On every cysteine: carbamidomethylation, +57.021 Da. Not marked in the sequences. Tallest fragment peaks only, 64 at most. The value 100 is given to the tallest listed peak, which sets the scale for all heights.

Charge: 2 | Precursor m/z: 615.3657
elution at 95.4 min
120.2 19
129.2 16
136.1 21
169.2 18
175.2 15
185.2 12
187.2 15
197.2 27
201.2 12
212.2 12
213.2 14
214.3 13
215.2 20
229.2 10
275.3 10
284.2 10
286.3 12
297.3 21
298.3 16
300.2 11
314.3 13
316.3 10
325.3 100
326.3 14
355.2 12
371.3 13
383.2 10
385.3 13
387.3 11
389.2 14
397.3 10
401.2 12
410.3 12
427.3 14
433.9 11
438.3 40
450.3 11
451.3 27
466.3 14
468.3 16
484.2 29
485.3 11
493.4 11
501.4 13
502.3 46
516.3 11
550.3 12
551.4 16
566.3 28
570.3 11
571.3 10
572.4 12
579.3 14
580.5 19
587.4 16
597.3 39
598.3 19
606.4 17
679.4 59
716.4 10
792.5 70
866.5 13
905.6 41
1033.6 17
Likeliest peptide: (+26.02)-LGQLLIDYLR (90%)
Precursor mass error: -0.9 ppm
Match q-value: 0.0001
Precursor neutral mass: 1228.717 Da
Order not shown by the fragments: L1-G2, Y8-L9
Annotation: 136.1 imm(Y), 169.2 a2, 175.2 y1, 197.2 b2, 297.3 a3, 325.3 b3, 410.3 a4, 438.3 b4, 451.3 y3, 551.4 b5, 566.3 y4, 606.4 precursor-H2O^2, 679.4 y5, 792.5 y6, 905.6 y7, 1033.6 y8

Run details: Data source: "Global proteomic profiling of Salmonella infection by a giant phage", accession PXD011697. Material from Salmonella phage SPN3US was analysed. Conditions of this sample: material: cells; medium: M9CA medium with glucose. Protease used: trypsin. The experiment used Orbitrap Fusion Lumos as its mass spectrometer. Fragments were measured at unit resolution, so match them within 0.5 m/z.